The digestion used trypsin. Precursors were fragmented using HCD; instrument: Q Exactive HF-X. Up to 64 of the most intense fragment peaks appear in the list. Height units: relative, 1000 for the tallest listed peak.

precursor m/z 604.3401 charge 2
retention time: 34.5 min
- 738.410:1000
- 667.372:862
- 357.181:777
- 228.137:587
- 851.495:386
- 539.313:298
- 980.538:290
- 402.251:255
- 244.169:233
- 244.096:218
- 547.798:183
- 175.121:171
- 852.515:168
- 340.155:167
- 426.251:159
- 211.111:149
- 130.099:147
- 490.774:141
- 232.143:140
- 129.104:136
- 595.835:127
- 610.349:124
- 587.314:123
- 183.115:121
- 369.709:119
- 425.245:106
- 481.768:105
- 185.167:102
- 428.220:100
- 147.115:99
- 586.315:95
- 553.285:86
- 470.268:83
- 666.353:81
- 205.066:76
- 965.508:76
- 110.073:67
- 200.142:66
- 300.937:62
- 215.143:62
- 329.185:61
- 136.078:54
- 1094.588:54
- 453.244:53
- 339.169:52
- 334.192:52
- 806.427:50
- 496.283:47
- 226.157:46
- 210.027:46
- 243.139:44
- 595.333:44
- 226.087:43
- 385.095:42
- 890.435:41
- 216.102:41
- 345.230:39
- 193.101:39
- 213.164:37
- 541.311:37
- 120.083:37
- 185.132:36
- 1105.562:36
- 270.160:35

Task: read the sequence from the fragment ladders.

Converting the precursor at m/z 604.3401 (2+) to neutral mass gives 1206.666 Da.

y series read C-terminus first; origin at water plus a proton (19.018):
y1 175.121: +156.103 = R
y2 232.143: +57.022 = G
y3 345.230: +113.087 = L/I
y4 402.251: +57.021 = G
y5 539.313: +137.062 = H
y6 610.349: +71.036 = A
y7 667.372: +57.023 = G
y8 738.410: +71.038 = A
y9 851.495: +113.085 = L/I
y10 980.538: +129.043 = E
y11 1094.588: +114.050 = N
The gap from the last y ion to the whole peptide (MH+) is 113.08, which corresponds to L/I

Stepping through the b ions from the N-terminus, beginning from a proton (1.007):
b2 228.137: +227.130 = possibly A + R, or L/I + N, or Q + V (order not shown)
b3 357.181: +129.044 = E
b4 470.268: +113.087 = L/I
b5 541.311: +71.043 = A
b(n) 806.427: +265.116 = possibly H + Q (order not shown)

Peptide matched to the spectrum: LNELAGAHGIGR, computed mass 1206.647 Da. Telling L from I takes more than these masses.

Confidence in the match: confident, 99%
Assignments: 175.121 = y1 +R; 232.143 = y2 +G; 345.230 = y3 +I; 402.251 = y4 +G; 539.313 = y5 +H; 610.349 = y6 +A; 667.372 = y7 +G; 334.192 = y7++; 738.410 = y8 +A; 369.709 = y8++; 851.495 = y9 +L; 426.251 = y9++; 980.538 = y10 +E; 490.774 = y10++; 1094.588 = y11 +N; 547.798 = y11++; 228.137 = b2 +LN; 357.181 = b3 +E; 470.268 = b4 +L; 541.311 = b5 +A; 806.427 = b8 +GAH; 481.768 = y10-H2O++; 211.111 = b2-NH3; 339.169 = b3-H2O; 340.155 = b3-NH3; 453.244 = b4-NH3; 200.142 = a2; 329.185 = a3; 595.333 = parent-H2O++; 185.132 = int(LA); 215.143 = int(EL-CO); 216.102 = int(NE-CO); 226.087 = int(NE-H2O); 243.139 = int(EL); 244.096 = int(NE); 428.220 = int(NELA); 110.073 = immonium H